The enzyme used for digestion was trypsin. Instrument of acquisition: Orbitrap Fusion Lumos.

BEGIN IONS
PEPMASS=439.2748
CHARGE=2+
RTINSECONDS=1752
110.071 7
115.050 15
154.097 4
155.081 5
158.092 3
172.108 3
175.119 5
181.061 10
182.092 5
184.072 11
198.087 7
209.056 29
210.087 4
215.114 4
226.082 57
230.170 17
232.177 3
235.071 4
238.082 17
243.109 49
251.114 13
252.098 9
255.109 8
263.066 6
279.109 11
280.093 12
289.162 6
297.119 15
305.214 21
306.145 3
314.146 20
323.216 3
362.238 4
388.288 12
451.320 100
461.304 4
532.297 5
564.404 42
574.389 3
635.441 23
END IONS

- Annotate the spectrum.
  - b2, 115.050
- a4, 215.114
- b4, 243.109
- tag ion, 305.214
- b5, 314.146
- y1, 451.320
- y2, 564.404
- y3, 635.441

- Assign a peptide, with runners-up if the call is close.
  GGGAALK(+304.21) (confidence 90%)

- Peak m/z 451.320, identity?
  Peak at m/z 451.320, assigned y1: the last residue (K), charge 1+.

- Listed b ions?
  b2, b4 and b5.